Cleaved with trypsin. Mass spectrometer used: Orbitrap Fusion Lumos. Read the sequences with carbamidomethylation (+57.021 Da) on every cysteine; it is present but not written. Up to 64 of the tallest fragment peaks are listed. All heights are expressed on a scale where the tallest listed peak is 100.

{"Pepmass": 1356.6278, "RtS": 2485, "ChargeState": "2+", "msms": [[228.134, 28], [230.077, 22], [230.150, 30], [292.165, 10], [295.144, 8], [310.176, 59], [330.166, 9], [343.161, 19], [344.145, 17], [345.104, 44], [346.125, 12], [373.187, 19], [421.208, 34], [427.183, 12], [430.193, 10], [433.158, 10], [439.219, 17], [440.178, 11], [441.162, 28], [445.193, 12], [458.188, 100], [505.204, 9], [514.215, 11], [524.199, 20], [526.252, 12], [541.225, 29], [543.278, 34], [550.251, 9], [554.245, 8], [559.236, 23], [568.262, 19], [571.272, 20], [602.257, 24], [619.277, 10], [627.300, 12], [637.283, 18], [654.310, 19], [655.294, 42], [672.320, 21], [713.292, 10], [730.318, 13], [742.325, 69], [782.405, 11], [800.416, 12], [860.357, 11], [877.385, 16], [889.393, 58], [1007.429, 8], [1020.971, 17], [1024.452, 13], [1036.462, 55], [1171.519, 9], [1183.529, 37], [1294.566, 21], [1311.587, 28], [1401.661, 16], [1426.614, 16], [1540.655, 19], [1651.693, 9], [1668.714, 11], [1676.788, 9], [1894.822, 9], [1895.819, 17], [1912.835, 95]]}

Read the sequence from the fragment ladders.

With a charge of 2+, the precursor at m/z 1356.6278 amounts to 2711.241 Da as a neutral molecule.

Start at 19.018 (water plus a proton) and follow the y series from the C-terminus:
y2 310.176: +291.158 = a gap that fits K + Y (order open)
y3 439.219: +129.043 = E
y4 568.262: +129.043 = E
y5 655.294: +87.032 = S
y6 742.325: +87.031 = S
y7 889.393: +147.068 = F
y8 1036.462: +147.069 = F
y9 1183.529: +147.067 = F
y10 1311.587: +128.058 = Q
y11 1426.614: +115.027 = D
y12 1540.655: +114.041 = N
y13 1668.714: +128.059 = Q
y15 1912.835: +244.121 = a gap that fits F + P, or L/I + M (order open)
Step from the final y ion to the whole peptide (MH+): 799.41 = an unread stretch

Starting from a proton (1.007), the b series reads from the N-terminus:
b2 228.134: +227.127 = a gap that fits A + R, or L/I + N, or Q + V (order open)
b3 343.161: +115.027 = D
b4 458.188: +115.027 = D
b5 571.272: +113.084 = L/I
b6 672.320: +101.048 = T
b7 800.416: +128.096 = K
b(n) 1401.661: +601.245 = an unread stretch
b(n) 1676.788: +275.127 = a gap that fits F + Q, or K + M(+15.99) (order open)

Combined: {227.127}DDLTK{244.121}QNDQFFFSSEE{291.158}. These steps give only the mass of each gap. L stands for leucine or isoleucine, which have the same mass.

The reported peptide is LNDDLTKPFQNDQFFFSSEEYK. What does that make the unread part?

227.127 Da is LN, whose residues add up to 227.127.
244.121 Da is PF, whose residues add up to 244.121.
291.158 Da is YK, whose residues add up to 291.158.
The peptide's calculated mass is 2711.239 Da.

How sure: 99%
Annotation:
- 228.134: b2
- 230.077: int(ND)
- 230.150: int(TK)
- 292.165: y2-H2O
- 295.144: int(FF)
- 310.176: y2
- 330.166: int(DLT)
- 343.161: b3
- 344.145: int(DDL)
- 345.104: int(NDD)
- 346.125: int(SEE)
- 373.187: int(PFQ)
- 421.208: y3-H2O
- 430.193: a4
- 433.158: int(SSEE)
- 439.219: y3
- 440.178: b4-H2O
- 441.162: b4-NH3
- 445.193: int(DDLT)
- 458.188: b4
- 505.204: int(FQND)
- 543.278: a5
- 550.251: y4-H2O
- 554.245: b5-NH3
- 568.262: y4
- 571.272: b5
- 602.257: int(PFQND)
- 637.283: y5-H2O
- 654.310: b6-H2O
- 655.294: y5
- 672.320: b6
- 730.318: int(PFQNDQ)
- 742.325: y6
- 782.405: b7-H2O
- 800.416: b7
- 889.393: y7
- 1020.971: y16++
- 1036.462: y8
- 1183.529: y9
- 1294.566: y10-NH3
- 1311.587: y10
- 1401.661: b12
- 1426.614: y11
- 1540.655: y12
- 1651.693: y13-NH3
- 1668.714: y13
- 1676.788: b14
- 1894.822: y15-H2O
- 1895.819: y15-NH3
- 1912.835: y15